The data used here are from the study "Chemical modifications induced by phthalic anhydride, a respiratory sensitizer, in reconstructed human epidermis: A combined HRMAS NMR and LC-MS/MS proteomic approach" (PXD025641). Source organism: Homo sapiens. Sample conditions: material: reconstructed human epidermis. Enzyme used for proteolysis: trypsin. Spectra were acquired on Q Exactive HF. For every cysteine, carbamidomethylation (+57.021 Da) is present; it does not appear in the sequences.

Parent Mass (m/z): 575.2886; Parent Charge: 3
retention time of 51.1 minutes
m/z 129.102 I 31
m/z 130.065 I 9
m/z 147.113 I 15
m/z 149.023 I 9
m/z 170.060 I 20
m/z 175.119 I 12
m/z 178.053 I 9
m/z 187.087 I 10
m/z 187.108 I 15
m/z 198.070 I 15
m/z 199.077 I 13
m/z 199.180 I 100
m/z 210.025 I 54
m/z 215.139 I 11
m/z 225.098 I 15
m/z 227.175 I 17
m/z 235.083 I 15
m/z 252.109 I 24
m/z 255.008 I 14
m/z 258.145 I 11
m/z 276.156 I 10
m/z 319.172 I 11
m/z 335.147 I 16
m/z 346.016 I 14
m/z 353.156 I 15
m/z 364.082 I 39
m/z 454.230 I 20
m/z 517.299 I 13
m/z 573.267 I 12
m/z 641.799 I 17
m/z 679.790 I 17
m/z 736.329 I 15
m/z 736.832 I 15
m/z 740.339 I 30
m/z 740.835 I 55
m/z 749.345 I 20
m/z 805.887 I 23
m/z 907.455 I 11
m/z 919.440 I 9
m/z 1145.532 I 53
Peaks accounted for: {"y1": 147.113, "y2": 276.156, "y4": 517.299, "y8": 919.440, "y10": 1145.532, "y10(2+)": 573.267, "y11(2+)": 641.799, "y13(2+)": 749.345, "y14(2+)": 805.887, "b2": 227.175, "y1-18": 129.102, "y2-18": 258.145, "y13-18(2+)": 740.339, "y13-17(2+)": 740.835, "a2": 199.180, "int(SH)": 225.098, "int(QSH-18)": 335.147, "int(QSH)": 353.156}
Candidate peptides:
1) LIQSHPESAEDLQEK 99%
Modifications: none
Mass error: +0.9 ppm
Explained intensity: 55%
Source protein: Spectrin alpha chain, non-erythrocytic 1 (SPTAN1, Q13813)
Taxon: Homo sapiens
Measured neutral mass: 1722.844 Da